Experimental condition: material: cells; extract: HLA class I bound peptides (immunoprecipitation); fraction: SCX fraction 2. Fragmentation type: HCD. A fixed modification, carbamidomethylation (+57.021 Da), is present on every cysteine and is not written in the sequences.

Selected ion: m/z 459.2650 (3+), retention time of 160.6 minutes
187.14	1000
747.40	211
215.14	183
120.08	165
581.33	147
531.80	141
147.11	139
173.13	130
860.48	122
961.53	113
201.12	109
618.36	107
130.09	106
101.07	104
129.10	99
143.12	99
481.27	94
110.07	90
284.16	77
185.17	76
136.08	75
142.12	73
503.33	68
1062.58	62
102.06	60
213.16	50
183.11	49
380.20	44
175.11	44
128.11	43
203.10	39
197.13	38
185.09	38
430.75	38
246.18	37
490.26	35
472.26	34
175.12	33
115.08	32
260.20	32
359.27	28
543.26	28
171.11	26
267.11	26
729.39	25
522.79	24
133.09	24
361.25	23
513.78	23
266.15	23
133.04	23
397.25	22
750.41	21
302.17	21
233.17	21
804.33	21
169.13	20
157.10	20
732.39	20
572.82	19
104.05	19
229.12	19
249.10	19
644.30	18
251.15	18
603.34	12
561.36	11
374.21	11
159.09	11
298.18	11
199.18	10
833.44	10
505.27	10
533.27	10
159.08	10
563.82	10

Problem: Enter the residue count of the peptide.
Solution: Residues: 12.

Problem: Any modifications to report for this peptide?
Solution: Yes, it has deamidation on Q7.

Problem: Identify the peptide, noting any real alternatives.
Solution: TIVTTLQ[Deamidated]DSIRK (99%)

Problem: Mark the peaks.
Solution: 187.14: a2, 747.40: y6, 215.14: b2, 581.33: y10(2+), 531.80: y9(2+), 147.11: y1, 173.13: int VT-28, 860.48: y7, 961.53: y8, 201.12: int VT, 618.36: y5, 130.09: y1-17, 129.10: y1-18, 481.27: y8(2+), 284.16: int VTT-18, 185.17: int IV-28, 503.33: y4, 1062.58: y9, 213.16: int IV, 183.11: int VT-18, 175.11: int TT-28, 203.10: int TT, 197.13: b2-18, 185.09: int TT-18, 430.75: y7(2+), 472.26: y8-18(2+), 729.39: y6-18, 522.79: y9-18(2+), 397.25: b4-18, 302.17: int VTT, 572.82: y10-17(2+), 374.21: y6(2+)

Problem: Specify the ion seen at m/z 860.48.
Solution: m/z: 860.48 | Ion: y7 | Description: the last 7 residues (LQDSIRK), charge 1+

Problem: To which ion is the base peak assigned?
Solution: m/z 187.14 is labelled a2, which refers to the first 2 residues (TI), charge 1+, minus CO.

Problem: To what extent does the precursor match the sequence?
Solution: The calculated value is m/z 459.2646, and the resulting error is +1.0 ppm.

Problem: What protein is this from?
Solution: Thrombospondin-1 (THBS1, P07996), residues 289 to 300.